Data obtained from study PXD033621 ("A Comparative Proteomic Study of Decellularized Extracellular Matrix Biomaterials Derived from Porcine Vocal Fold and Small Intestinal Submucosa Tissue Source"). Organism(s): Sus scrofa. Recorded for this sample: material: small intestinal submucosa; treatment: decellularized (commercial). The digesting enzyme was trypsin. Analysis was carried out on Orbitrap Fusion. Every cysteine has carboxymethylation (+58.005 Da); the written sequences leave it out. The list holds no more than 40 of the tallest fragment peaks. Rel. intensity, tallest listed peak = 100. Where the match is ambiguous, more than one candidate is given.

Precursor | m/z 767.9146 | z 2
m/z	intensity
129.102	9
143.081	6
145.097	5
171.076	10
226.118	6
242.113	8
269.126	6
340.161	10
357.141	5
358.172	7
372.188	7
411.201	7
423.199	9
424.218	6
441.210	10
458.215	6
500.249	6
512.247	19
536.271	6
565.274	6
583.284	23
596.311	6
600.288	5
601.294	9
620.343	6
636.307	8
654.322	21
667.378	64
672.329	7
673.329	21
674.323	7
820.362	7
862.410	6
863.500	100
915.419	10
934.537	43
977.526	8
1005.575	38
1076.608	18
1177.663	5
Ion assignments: 667.378 is y7, 863.500 is y9, 934.537 is y10, 1005.575 is y11, 1076.608 is y12, 1177.663 is y13, 358.172 is b5, 601.294 is b8, 672.329 is b9, 129.102 is y1-H2O, 226.118 is b3-H2O, 340.161 is b5-H2O, 441.210 is b6-H2O, 512.247 is b7-H2O, 583.284 is b8-H2O, 654.322 is b9-H2O, 145.097 is a2, 143.081 is internal AA, 424.218 is internal PPASA
Match: ATAGGTAAAPVPPASAPK (0.90)
Mods: none; Error: -0.3 ppm; Share of listed intensity explained: 72%; Bonds covered: 6 of 17; Species: Sus scrofa; Measured neutral mass: 1533.815 Da